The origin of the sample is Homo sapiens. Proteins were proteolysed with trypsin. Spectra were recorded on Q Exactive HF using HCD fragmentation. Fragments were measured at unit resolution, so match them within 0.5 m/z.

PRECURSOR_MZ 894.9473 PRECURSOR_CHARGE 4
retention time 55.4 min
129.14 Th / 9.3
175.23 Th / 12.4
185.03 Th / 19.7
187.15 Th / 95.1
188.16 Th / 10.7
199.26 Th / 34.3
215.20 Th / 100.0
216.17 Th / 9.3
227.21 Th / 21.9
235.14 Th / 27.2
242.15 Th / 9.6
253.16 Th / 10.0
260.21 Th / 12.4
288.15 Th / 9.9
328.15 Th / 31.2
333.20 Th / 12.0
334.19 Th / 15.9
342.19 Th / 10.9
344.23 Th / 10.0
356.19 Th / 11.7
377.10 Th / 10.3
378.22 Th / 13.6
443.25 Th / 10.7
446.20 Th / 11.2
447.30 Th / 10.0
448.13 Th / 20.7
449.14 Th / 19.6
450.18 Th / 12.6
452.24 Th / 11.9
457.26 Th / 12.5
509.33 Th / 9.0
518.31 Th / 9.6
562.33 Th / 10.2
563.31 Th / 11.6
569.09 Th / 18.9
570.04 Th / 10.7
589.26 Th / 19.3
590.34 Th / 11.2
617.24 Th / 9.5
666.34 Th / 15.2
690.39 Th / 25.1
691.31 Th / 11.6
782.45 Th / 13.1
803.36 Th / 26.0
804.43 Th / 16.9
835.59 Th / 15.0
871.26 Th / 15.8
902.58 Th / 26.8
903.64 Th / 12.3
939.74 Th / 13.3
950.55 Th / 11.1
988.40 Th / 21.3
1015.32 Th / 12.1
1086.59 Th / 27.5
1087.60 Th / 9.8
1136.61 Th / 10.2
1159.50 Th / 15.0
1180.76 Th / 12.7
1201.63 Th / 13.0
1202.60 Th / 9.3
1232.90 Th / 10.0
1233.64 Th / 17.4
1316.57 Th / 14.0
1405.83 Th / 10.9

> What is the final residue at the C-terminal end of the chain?
R = arginine.

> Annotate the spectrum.
- 175.23: y1
- 187.15: a2
- 215.20: b2
- 328.15: b3
- 452.24: y3
- 589.26: y4
- 690.39: y5
- 691.31: y5 13C
- 803.36: y6
- 804.43: y6 13C
- 835.59: y14(2+)
- 902.58: y7
- 903.64: y7 13C
- 939.74: y16(2+)
- 988.40: y17(2+)
- 1086.59: y9
- 1087.60: y9 13C
- 1159.50: y31(3+) or y20(2+)
- 1201.63: y10
- 1202.60: y10 13C
- 1232.90: y21(2+)
- 1316.57: y11

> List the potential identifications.
TLIIDDPSGNSFVENPHAPQKDDALVITHYNR
Posterior probability: 99%
Could also be: none in contention

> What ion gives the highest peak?
m/z 215.20 is labelled b2, which refers to the first 2 residues (TL), charge 1+.

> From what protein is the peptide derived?
Zinc finger protein ZPR1 (ZPR1, O75312), residues 193 to 224.